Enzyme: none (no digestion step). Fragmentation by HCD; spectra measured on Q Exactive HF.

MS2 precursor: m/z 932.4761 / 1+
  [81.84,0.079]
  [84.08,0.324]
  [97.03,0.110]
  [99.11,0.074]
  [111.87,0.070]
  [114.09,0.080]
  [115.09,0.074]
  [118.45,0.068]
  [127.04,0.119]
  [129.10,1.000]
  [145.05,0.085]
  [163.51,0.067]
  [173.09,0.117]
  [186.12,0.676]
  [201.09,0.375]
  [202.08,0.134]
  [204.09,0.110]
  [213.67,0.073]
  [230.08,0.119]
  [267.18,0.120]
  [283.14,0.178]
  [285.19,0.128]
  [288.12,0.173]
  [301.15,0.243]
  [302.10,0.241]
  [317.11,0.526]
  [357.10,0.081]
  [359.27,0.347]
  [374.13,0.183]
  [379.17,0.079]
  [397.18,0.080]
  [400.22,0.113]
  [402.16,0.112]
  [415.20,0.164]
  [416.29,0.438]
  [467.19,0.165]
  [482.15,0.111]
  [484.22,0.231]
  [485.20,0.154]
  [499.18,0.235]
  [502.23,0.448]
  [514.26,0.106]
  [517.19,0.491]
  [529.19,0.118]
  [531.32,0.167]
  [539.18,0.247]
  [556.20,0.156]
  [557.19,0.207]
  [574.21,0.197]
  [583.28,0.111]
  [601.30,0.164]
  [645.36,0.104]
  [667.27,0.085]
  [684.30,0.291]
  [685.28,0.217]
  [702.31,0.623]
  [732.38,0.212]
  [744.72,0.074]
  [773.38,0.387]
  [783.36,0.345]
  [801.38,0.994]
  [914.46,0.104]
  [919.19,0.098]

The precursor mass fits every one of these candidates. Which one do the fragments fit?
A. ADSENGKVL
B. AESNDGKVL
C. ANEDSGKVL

B, AESNDGKVL. The b and y ion matches total 6 for A, 12 for B and 6 for C.

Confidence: confident
Annotated peaks:
* 84.08 = imm(K-NH3)
* 114.09 = y1-H2O+
* 173.09 = a2+
* 186.12 = int GK
* 201.09 = b2+
* 202.08 = int SN
* 230.08 = int ND
* 285.19 = int GKV
* 288.12 = b3+
* 301.15 = int DGK
* 317.11 = int SND
* 359.27 = y3+
* 374.13 = int SNDG
* 400.22 = int DGKV
* 402.16 = b4+
* 415.20 = int NDGK
* 416.29 = y4+
* 499.18 = b5-H2O+
* 517.19 = b5+
* 531.32 = y5+
* 556.20 = b6-H2O+
* 557.19 = b6-NH3+
* 574.21 = b6+
* 645.36 = y6+
* 684.30 = b7-H2O+
* 685.28 = b7-NH3+
* 702.31 = b7+
* 732.38 = y7+
* 773.38 = a8+
* 783.36 = b8-H2O+
* 801.38 = b8+
* 914.46 = prec-H2O+